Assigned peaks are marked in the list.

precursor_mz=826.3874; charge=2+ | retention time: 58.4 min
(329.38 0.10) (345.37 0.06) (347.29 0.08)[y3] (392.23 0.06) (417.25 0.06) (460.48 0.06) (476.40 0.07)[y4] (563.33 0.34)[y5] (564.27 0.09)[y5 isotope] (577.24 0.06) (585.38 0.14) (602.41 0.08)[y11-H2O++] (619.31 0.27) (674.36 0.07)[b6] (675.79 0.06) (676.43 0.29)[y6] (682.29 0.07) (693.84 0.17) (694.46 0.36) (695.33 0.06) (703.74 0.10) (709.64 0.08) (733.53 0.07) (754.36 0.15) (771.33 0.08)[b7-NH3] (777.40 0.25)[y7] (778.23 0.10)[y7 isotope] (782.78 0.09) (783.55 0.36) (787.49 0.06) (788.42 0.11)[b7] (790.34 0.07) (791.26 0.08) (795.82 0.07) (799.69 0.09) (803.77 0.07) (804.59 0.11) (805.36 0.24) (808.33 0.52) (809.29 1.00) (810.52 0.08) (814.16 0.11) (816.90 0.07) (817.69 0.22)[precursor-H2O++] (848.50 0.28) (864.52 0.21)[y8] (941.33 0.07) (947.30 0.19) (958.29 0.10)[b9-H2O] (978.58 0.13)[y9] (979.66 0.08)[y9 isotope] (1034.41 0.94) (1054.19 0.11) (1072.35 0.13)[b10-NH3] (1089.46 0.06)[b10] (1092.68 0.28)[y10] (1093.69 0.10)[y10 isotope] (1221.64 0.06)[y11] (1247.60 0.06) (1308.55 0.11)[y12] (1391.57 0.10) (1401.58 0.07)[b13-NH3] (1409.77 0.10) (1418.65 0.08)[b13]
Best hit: LDDSENNSTLSEISK, probability 99%
PTMs: none
Theoretical neutral mass: 1650.7584 Da
Explained intensity: 32%
Backbone bonds with an ion: 11 of 14
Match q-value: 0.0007
Protein: Suppressor of glycerol defect protein 1 (SGD1, Q06132)
Location: 322-336

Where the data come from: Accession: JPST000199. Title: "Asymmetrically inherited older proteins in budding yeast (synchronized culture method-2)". organism=Saccharomyces cerevisiae. The sample: run type: fraction series; material: daughter cells; time: one synchronized cell cycle from virgin G1 cells; fraction: 1. Enzyme used for proteolysis: trypsin. Source instrument: LTQ Orbitrap. The fragment scans are low resolution (about ±0.5 m/z).